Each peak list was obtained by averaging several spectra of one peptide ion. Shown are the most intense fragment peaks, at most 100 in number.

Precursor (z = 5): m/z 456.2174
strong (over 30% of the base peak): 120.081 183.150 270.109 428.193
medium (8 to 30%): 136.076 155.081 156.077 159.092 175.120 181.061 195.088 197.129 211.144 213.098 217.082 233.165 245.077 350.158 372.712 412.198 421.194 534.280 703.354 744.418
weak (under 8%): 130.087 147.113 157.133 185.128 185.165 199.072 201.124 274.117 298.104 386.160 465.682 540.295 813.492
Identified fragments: {"156.077": "y1", "213.098": "y2", "350.158": "y3", "421.194": "y4", "534.280": "y5", "744.418": "y7", "372.712": "y7^2", "245.077": "b2", "195.088": "y2-H2O", "217.082": "a2", "120.081": "F immonium", "136.076": "Y immonium"}
Suggested sequence: DEFIYHEMMTHVPLLAHGH - 90%
Chemical formula: C103H149N27O28S2
Theoretical neutral mass: 2276.0507 Da
Share of listed intensity explained: 33%
From protein: Polyamine aminopropyltransferase (speE, P09158)

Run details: The sample comes from Escherichia coli. Fragmentation used: HCD.